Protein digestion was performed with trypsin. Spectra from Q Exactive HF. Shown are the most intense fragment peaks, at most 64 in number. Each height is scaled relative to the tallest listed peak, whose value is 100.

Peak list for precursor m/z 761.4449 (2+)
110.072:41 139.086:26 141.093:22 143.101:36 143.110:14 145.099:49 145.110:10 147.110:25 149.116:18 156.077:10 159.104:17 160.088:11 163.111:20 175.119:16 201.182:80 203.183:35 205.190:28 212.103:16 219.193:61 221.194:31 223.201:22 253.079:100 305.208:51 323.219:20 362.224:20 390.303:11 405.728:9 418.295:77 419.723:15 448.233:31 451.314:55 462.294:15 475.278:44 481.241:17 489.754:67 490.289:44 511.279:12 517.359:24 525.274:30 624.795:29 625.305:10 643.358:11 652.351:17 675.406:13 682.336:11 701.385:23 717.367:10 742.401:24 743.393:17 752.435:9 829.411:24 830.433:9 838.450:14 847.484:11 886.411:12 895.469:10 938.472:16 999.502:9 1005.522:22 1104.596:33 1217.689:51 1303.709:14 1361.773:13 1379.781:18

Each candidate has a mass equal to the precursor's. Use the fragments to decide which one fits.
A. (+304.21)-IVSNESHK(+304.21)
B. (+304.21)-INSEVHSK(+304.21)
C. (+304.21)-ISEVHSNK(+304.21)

Final answer: A, (+304.21)-IVSNESHK(+304.21). Ion types: b and y; matched: 7 for A, 5 for B and 3 for C.

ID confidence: 90%
Peak annotations: b1 at 418.295, y1 at 451.314, imm. H at 110.072, y7 at 1104.596, b2 at 517.359, y6 at 1005.522, y3 at 675.406, a1 at 390.303, b5 at 847.484, precursor-H2O²⁺ at 752.435